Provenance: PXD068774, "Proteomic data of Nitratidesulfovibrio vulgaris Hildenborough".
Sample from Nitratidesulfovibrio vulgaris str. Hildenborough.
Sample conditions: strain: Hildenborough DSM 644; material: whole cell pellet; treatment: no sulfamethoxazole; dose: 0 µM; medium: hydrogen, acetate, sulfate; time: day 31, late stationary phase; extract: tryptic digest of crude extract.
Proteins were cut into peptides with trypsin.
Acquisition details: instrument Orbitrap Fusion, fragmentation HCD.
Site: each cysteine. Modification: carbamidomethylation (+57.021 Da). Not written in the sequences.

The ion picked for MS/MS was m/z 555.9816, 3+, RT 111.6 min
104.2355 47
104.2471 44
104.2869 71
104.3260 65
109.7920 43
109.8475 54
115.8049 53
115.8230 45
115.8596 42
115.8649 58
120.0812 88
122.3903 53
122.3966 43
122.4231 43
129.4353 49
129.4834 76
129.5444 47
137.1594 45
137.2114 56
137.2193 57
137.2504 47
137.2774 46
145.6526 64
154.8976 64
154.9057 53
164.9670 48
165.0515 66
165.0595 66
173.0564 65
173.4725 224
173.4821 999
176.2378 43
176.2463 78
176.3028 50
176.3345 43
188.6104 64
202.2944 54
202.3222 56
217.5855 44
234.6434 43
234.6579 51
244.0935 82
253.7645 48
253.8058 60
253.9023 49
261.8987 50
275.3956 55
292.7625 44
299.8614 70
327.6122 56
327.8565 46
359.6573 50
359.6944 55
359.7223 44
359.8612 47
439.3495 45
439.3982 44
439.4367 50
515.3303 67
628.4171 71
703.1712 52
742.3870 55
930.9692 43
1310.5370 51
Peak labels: b_2 = 173.0564; b_3 = 244.0935; y_4 = 515.3303; y_5 = 628.4171
Putative peptide: DGALPSGNAAALLNLLR (0.90)
Formula: C72H124N22O23
Theoretical neutral mass: 1664.9210 Da
Error: +1.2 ppm
Protein match: Spermatogenesis-associated protein 20-like TRX domain-containing protein (DVU_0725, Q72E54)
Location: 564-580
Order taken from the database: D1-G2, L4-L12, N14-R17